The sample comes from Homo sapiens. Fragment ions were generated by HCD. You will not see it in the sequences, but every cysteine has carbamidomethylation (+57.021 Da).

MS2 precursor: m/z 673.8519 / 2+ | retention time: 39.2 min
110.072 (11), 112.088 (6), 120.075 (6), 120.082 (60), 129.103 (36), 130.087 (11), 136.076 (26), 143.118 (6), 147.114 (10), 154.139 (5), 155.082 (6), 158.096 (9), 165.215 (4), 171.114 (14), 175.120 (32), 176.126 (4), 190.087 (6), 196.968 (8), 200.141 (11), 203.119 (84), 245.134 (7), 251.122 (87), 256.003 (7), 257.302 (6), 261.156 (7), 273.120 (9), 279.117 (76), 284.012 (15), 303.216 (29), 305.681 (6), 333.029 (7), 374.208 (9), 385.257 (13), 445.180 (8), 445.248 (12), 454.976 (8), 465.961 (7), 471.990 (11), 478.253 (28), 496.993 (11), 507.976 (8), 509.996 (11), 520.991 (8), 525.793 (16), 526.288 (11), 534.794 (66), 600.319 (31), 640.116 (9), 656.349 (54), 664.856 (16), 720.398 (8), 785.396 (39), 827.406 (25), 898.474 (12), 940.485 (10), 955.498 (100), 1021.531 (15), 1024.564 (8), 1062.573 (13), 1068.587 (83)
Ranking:
#1 FMLGLETHDRK, probability 0.99
PTMs: none
Error: +5.9 ppm
Explained intensity: 64%
Neutral mass: 1345.689 Da
Order not fixed by the main ion series: T7-D9
Fragment matches: imm H 110.072, imm R-NH3 112.088, imm F 120.082, y1-H2O 129.103, y1-NH3 130.087, LG-CO internal 143.118, y1 147.114, LG internal 171.114, ML internal 245.134, a2 251.122, b2 279.117, y2 303.216, y8 2+ 478.253, y9-H2O 2+ 525.793, y9-NH3 2+ 526.288, y9 2+ 534.794, y10 2+ 600.319, y5 656.349, parent-H2O 2+ 664.856, y6 785.396, y7 898.474, y8 955.498, y9 1068.587